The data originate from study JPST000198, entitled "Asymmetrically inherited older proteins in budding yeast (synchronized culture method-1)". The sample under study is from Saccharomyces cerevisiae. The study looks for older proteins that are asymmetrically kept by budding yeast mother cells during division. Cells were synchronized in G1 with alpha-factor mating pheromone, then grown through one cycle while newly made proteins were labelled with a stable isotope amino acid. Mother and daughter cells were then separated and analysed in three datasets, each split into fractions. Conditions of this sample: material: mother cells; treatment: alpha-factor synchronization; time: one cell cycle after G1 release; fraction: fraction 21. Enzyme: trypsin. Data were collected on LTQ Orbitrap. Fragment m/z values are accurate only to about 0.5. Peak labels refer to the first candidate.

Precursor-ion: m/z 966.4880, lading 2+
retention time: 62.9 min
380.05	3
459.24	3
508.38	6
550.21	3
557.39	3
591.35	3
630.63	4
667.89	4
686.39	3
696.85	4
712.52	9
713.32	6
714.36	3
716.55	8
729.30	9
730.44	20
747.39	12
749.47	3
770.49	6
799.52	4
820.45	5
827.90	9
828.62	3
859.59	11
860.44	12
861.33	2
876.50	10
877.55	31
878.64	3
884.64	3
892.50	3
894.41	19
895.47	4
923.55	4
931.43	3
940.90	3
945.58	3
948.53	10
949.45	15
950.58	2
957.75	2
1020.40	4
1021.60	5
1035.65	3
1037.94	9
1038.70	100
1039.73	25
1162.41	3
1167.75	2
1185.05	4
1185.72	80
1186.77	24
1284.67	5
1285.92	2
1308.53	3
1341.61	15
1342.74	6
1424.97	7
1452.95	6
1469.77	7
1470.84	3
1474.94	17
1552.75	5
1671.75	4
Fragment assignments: {"y4": 508.38, "y6 +YV": 770.49, "y7 +N": 884.64, "y9 +PG": 1038.70, "y10 +F": 1185.72, "y11 +V": 1284.67, "y12 +G": 1341.61, "y13 +Q": 1469.77, "y14++ +Q": 799.52, "y15++ +G": 827.90, "b5": 591.35, "b7 +GV": 747.39, "b8 +F": 894.41, "b11 +PGN": 1162.41, "b14 +YVQ": 1552.75, "y8-H2O": 923.55, "y9-NH3": 1021.60, "y10-H2O": 1167.75, "y13-NH3": 1452.95, "b7-H2O": 729.30, "b7-NH3": 730.44, "b8-H2O": 876.50, "b8-NH3": 877.55, "b12-NH3": 1308.53, "parent-H2O++": 957.75, "b8-NH3 isotope": 878.64, "b8 isotope": 895.47, "y9 isotope": 1039.73, "y10 isotope": 1186.77, "y12 isotope": 1342.74, "y13 isotope": 1470.84}
Best hit: YNGQQGVFPGNYVQLNK[Label:13C(6)] (99%)
Calculated mass: 1930.9633 Da
Mass error: -1.0 ppm
Explained intensity: 71%
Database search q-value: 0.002
Species: Saccharomyces cerevisiae
Measured neutral mass: 1930.961 Da